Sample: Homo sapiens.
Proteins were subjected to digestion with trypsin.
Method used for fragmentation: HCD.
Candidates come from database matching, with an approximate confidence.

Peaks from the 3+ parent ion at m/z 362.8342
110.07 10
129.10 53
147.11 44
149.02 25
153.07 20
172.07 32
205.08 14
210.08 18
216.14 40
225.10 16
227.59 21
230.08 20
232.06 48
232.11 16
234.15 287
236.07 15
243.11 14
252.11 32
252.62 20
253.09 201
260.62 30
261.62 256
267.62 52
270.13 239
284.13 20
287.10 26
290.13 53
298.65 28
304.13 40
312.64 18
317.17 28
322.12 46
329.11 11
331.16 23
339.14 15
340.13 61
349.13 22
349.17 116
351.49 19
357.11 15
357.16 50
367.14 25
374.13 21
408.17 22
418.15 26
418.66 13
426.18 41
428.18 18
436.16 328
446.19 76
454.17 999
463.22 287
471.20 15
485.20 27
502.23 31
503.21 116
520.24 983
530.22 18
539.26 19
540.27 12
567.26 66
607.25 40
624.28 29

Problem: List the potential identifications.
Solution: DHSNIGNDSK [0.99]

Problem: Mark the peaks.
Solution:
ion	m/z
b4	454.17
y5	520.24
b4-H2O	436.16
y2	234.15
y4	463.22
b2	253.09
y3	349.17
y5-NH3	503.21
y4-NH3	446.19
b5	567.26
b3	340.13
y1-H2O	129.10
precursor-NH3 3+	357.16
b3-H2O	322.12
y1	147.11
a4	426.18
b6-NH3 2+	304.13
y2-H2O	216.14
b6-NH3	607.25
y5-NH3 2+	252.11
int(GN)	172.07
y5-H2O	502.23
y5 2+	260.62
b6	624.28
y6 2+	317.17
int(GND)	287.10
y3-H2O	331.16
b4 2+	227.59
int(GNDS)	374.13
int(ND)	230.08
b5 2+	284.13
a5	539.26
b6 2+	312.64
a2	225.10
y4 2+	232.11
int(HSN)	339.14
b8-NH3 2+	418.66
imm(H)	110.07

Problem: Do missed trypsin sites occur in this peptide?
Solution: No missed cleavages.

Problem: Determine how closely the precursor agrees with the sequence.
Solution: The calculated m/z equals 362.8319; accordingly, the error equals +6.4 ppm.

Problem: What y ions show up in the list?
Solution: y1, y2, y3, y4, y5 and y6.

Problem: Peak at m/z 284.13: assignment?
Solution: The annotation at m/z 284.13 is b5 2+, which stands for the first 5 residues (DHSNI), charge 2+.